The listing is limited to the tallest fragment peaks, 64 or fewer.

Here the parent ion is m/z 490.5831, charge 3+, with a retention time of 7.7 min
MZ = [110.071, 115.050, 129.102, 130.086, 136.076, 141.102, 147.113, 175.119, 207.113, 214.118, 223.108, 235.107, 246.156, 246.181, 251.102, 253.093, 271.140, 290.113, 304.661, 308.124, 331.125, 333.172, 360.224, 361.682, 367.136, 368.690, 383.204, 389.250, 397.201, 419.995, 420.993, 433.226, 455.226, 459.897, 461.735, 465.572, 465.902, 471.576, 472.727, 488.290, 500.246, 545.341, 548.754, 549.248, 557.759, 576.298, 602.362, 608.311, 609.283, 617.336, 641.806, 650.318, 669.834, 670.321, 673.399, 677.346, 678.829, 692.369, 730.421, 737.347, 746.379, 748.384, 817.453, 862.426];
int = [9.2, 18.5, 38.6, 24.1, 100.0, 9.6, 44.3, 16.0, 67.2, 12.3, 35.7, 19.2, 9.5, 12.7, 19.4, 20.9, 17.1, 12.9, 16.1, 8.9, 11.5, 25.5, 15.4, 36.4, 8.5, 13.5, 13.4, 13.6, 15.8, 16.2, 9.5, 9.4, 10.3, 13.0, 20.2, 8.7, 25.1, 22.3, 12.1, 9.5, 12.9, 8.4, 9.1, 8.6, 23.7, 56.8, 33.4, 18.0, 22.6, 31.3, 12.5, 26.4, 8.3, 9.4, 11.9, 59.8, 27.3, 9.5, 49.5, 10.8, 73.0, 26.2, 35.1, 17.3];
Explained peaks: 147.113 y1 +K; 246.181 y2 +V; 360.224 y3 +N; 576.298 y5 +SE; 677.346 y6 +T; 748.384 y7 +A; 862.426 y8 +N; 500.246 y9++ +H; 557.759 y10++ +D; 678.829 y11++ +K[GG]; 608.311 b4; 304.661 b4++; 361.682 b5++ +N; 397.201 b6++ +A; 129.102 y1-H2O; 130.086 y1-NH3; 548.754 y10-H2O++; 549.248 y10-NH3++; 670.321 y11-NH3++; 331.125 internal SEN; 367.136 internal DHN; 110.071 H immonium
Best match: LK[GG]DHNATSENVK
Confidence in the match: firm
PTMs: a diglycine remnant of ubiquitin on K2 | Calculated monoisotopic mass: 1468.7270 Da | Precursor error: +0.3 ppm | Share of listed intensity explained: 35% | Backbone bonds with an ion: 10 of 11 | Source protein: Atpase (A0A0F7SRY6) | Protein positions: 37-48 | Protein's organism: Phaffia rhodozyma

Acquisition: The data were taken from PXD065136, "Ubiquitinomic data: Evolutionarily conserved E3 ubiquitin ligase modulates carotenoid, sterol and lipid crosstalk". Sample organism: Phaffia rhodozyma. Sample details: strain: CBS 6938; genotype: wild type; material: cells; time: 12 h culture; extract: K-ε-GG ubiquitin remnant peptide enrichment. Proteins were subjected to digestion with trypsin. Spectra were recorded on Q Exactive HF-X using HCD fragmentation.